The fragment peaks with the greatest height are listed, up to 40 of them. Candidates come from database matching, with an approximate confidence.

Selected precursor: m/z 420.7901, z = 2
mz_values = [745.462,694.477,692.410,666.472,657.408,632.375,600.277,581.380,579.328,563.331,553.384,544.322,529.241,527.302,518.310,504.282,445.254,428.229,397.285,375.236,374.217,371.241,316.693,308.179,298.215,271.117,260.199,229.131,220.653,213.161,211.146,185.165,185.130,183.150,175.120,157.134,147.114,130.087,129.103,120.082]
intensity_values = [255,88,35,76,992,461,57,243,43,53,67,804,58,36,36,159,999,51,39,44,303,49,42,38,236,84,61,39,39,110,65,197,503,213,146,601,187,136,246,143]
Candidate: RLTPLLK
Match confidence: 75%
Precursor neutral mass: 839.566 Da
Fragment ions:
mz,ion
129.103,y(1)-H2O
130.087,y(1)-NH3
147.114,y(1)
260.199,y(2)
371.241,b(3)
553.384,a(5)
581.380,b(5)
Probable co-eluting peptide: AILVAGAAR (2+), giving y(1) 175.120, b(2) 185.130, b(3) 298.215, y(4) 374.217, y(5) 445.254, y(6) 544.322, y(7) 657.408

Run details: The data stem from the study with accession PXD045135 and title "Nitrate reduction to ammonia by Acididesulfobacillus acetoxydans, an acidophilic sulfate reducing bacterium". The sample originates from Acididesulfobacillus acetoxydans. Conditions of this sample: strain: DSM 29876; material: cells; medium: anoxic basal medium with glycerol and yeast extract; time: mid-exponential phase; treatment: nitrate as electron acceptor (20 mM nitrate). Protein digestion was performed with trypsin. Which instrument and fragmentation? Orbitrap Exploris 480 and HCD.